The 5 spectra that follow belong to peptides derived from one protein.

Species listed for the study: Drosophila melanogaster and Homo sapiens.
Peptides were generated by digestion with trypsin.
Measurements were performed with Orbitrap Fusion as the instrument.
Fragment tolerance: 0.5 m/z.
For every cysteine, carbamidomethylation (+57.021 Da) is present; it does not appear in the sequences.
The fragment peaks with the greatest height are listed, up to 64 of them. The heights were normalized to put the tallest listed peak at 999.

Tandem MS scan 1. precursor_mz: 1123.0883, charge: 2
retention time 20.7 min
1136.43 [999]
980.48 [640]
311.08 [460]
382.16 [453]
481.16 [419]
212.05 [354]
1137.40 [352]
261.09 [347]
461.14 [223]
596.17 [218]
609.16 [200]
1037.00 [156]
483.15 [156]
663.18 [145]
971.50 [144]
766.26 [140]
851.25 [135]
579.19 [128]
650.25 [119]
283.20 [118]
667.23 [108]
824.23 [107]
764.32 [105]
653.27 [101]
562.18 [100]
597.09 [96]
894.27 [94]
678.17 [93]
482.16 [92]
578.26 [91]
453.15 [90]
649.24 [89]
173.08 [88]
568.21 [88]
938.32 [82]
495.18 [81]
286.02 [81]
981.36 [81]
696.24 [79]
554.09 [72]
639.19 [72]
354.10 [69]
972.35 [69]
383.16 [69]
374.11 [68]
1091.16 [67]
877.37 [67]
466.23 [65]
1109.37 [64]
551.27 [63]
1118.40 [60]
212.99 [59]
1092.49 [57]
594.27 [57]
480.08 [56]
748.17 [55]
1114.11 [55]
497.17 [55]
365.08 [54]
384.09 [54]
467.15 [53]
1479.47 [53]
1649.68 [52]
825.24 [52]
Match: TALPNVAVQSQPTSSTTTSIGGK (high, 99%)
Peak identities: 173.08: b2 | 261.09: y3 | 286.02: b3 | 365.08: b4-H2O | 374.11: y4 | 461.14: y5 | 480.08: b5-NH3 | 497.17: b5 | 562.18: y6 | 568.21: a6 | 578.26: b6-H2O | 579.19: b6-NH3 | 596.17: b6 | 597.09: b6 13C | 639.19: a7 | 649.24: b7-H2O | 650.25: b7-NH3 | 663.18: y7 | 667.23: b7 | 748.17: b8-H2O | 764.32: y8 | 766.26: b8 | 851.25: y9 | 877.37: b9-NH3 | 894.27: b9 | 938.32: y10 | 971.50: y20-H2O 2+ | 980.48: y20 2+ | 981.36: b10 | 1037.00: y21 2+ | 1092.49: b11-NH3 | 1109.37: b11 | 1114.11: parent-H2O 2+ | 1118.40: y12-H2O | 1136.43: y12 | 1137.40: y12 13C | 1479.47: y15 | 1649.68: y17

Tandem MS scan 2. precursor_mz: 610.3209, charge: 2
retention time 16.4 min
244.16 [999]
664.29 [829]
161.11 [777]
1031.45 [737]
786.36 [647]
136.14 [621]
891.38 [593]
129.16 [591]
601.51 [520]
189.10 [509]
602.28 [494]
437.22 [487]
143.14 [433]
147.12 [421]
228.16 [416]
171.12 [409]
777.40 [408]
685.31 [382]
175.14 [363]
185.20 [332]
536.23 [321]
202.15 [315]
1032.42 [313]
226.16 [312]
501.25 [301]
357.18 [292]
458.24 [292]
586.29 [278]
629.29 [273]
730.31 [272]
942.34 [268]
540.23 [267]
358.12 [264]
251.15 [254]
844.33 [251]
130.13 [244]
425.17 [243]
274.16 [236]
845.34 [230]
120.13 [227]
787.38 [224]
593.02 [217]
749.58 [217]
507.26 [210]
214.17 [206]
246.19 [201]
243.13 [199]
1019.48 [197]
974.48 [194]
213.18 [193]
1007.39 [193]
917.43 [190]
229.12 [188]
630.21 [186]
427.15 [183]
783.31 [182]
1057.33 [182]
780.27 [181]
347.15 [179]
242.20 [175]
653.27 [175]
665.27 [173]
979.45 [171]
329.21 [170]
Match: TSGGMTVQTLPK (high, 99%)
Peak identities: 129.16: y1-H2O | 147.12: y1 | 161.11: a2 | 171.12: b2-H2O | 189.10: b2 | 226.16: y2-H2O | 228.16: b3-H2O | 244.16: y2 | 246.19: b3 | 357.18: y3 | 458.24: y4 | 586.29: y5 | 601.51: parent-H2O 2+ | 685.31: y6 | 786.36: y7 | 787.38: y7 13C | 917.43: y8 | 974.48: y9 | 1031.45: y10 | 1032.42: y10 13C

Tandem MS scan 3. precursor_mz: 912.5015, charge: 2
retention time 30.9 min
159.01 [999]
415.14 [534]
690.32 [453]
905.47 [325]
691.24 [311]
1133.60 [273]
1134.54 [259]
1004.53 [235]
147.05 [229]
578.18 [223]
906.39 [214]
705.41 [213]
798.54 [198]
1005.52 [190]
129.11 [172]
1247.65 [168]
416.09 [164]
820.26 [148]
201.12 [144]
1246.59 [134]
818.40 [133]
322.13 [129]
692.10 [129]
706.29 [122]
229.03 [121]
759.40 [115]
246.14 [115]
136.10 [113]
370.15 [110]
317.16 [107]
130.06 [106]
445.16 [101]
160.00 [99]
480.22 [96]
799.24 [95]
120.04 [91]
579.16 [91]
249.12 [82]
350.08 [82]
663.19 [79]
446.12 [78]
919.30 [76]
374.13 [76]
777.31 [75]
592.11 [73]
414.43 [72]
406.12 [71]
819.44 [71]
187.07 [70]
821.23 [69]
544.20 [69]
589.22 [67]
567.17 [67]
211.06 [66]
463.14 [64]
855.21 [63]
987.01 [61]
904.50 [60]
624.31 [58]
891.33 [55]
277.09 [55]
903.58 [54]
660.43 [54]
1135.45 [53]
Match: DLWYLEVSKPLYAVK (high, 99%)
Peak identities: 129.11: y1-H2O | 136.10: imm. Y | 147.05: y1 | 159.01: imm. W | 201.12: a2 | 211.06: b2-H2O | 229.03: b2 | 246.14: y2 | 317.16: y3 | 415.14: b3 | 416.09: b3 13C | 463.14: y4-NH3 | 480.22: y4 | 567.17: y10 2+ | 578.18: b4 | 579.16: b4 13C | 624.31: y11 2+ | 663.19: a5 | 690.32: y6 | 705.41: y12 2+ | 798.54: y13 2+ | 818.40: y7 | 819.44: y7 13C | 820.26: b6 | 821.23: b6 13C | 891.33: a7 | 903.58: parent-H2O 2+ | 905.47: y8 | 906.39: y8 13C | 919.30: b7 | 1004.53: y9 | 1005.52: y9 13C | 1133.60: y10 | 1134.54: b9 | 1135.45: b9 13C | 1246.59: y11

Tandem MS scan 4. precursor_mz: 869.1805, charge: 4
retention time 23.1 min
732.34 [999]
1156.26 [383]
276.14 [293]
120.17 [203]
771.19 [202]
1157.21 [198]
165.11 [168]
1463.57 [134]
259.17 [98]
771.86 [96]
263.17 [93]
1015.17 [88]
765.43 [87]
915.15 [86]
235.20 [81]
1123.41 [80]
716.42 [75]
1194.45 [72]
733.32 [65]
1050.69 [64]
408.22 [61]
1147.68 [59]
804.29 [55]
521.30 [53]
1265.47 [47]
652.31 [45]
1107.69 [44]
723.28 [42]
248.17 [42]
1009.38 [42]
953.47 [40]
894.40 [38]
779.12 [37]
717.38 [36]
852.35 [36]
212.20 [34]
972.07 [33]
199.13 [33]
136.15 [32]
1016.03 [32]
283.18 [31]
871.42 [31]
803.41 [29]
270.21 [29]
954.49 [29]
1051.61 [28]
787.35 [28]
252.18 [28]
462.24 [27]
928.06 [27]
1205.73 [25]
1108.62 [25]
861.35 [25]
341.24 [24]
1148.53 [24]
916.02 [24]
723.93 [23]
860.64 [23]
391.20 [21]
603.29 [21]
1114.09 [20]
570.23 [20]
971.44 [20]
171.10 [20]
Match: VYVGAANQCTVPNASLSNAHVDCSNKPAIIFR (high, 99%)
Peak identities: 120.17: imm. F | 136.15: imm. Y | 235.20: a2 | 263.17: b2 | 603.29: y10 2+ | 716.42: y6 | 717.38: y6 13C | 765.43: y21-H2O 3+ or y21-NH3 3+ | 771.19: y21 3+ | 779.12: y13 2+ | 803.41: b8 | 871.42: y15 2+ | 915.15: y16 2+ or b18-H2O 2+ | 1015.17: y18 2+ | 1050.69: y19 2+ | 1107.69: y20 2+ | 1156.26: y21 2+ | 1463.57: b28 2+

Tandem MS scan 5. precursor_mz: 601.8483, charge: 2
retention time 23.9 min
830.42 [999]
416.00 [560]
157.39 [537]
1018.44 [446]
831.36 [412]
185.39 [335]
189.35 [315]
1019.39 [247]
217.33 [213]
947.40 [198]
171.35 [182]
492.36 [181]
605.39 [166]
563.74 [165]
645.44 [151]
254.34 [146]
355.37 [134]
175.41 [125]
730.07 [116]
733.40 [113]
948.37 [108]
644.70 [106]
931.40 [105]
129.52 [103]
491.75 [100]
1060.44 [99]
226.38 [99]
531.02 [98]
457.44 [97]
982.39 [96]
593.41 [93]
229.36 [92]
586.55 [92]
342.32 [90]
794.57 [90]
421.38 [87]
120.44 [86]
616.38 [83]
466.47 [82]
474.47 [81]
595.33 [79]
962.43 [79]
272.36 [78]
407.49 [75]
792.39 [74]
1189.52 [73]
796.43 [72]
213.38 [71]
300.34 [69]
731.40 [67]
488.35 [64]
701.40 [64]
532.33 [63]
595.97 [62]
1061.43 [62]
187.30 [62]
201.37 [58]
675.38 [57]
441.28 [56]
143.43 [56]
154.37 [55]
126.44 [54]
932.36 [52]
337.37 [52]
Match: ALSTPQLAFVR (high, 99%)
Peak identities: 157.39: a2 or y1-H2O | 185.39: b2 | 272.36: b3 | 355.37: b4-H2O | 416.00: y7 2+ | 421.38: y3 | 457.44: y8-H2O 2+ | 466.47: y8 2+ | 492.36: y4 | 605.39: y5 | 733.40: y6 | 830.42: y7 | 831.36: y7 13C | 931.40: y8 | 932.36: y8 13C | 1018.44: y9 | 1019.39: y9 13C

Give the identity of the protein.
Host cell factor (Hcf, Q9V4C8, Drosophila melanogaster).

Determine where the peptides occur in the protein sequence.
DLWYLEVSKPLYAVK (396-410), TALPNVAVQSQPTSSTTTSIGGK (666-688), TSGGMTVQTLPK (709-720), ALSTPQLAFVR (1392-1402), VYVGAANQCTVPNASLSNAHVDCSNKPAIIFR (1403-1434).

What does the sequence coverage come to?
Of 1500 residues, they cover 93 (6%).